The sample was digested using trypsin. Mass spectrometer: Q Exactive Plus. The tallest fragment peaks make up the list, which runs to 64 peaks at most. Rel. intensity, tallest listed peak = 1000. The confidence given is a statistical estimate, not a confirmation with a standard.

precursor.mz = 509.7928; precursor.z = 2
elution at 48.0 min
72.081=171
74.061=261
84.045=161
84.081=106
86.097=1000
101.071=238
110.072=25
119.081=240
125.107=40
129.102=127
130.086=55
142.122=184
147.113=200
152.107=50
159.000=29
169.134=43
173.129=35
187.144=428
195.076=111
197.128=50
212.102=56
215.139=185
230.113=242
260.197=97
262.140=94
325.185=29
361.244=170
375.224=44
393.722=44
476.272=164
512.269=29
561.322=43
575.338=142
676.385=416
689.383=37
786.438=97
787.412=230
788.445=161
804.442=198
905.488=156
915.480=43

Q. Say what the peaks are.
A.
ion	m/z
y1	147.113
y2	260.197
y3	361.244
y4	476.272
y5	575.338
y6	676.385
y7	804.442
y8	905.488
b2	215.139
y1-H2O	129.102
y1-NH3	130.086
y7-H2O	786.438
y7-NH3	787.412
y7-H2O 2+	393.722
b2-H2O	197.128
b3-H2O	325.185
a2	187.144
int. TQ-H2O	212.102
int. TQ	230.113
imm. V	72.081
imm. T	74.061
imm. Q-NH3	84.045
imm. K-NH3	84.081
imm. L/I	86.097
imm. Q	101.071

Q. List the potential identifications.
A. {"LTQTVDTLK": "99%"}

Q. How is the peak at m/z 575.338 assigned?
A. The ion at m/z 575.338 is y5, corresponding to the last 5 residues (VDTLK), charge 1+.

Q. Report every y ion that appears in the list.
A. y1, y2, y3, y4, y5, y6, y7 and y8.

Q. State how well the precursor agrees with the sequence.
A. From the calculated m/z, 509.7926, an error of +0.4 ppm follows.

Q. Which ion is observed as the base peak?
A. mz=86.097; ion=imm. L/I; description=the immonium ion of leucine or isoleucine